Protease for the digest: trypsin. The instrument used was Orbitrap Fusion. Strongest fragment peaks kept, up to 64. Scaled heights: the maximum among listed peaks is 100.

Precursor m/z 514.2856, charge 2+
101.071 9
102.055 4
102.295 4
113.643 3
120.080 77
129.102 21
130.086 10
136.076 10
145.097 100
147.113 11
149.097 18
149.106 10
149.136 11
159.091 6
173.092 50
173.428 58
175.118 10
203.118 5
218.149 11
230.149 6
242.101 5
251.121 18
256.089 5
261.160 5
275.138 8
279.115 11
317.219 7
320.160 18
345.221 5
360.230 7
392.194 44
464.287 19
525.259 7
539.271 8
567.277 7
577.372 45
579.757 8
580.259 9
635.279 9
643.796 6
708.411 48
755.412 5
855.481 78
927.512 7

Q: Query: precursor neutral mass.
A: It is 1026.557 Da, since (m/z − 1.00728) × 2 gives that value.

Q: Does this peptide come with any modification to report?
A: Modifications to report: none.

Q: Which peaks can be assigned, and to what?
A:
mz,ion
147.113,y1
218.149,y2
317.219,y3
464.287,y4
577.372,y5
708.411,y6
855.481,y7
173.092,b2
320.160,b3
129.102,y1-H2O
130.086,y1-NH3
145.097,a2
251.121,internal-FM-CO
261.160,internal-LF
279.115,internal-FM
360.230,internal-LFV
539.271,internal-FMLF
120.080,F immonium

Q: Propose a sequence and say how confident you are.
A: TAFMLFVAK
ID confidence: 99%
Alternatives: none

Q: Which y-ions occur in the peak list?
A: y1, y2, y3, y4, y5, y6 and y7.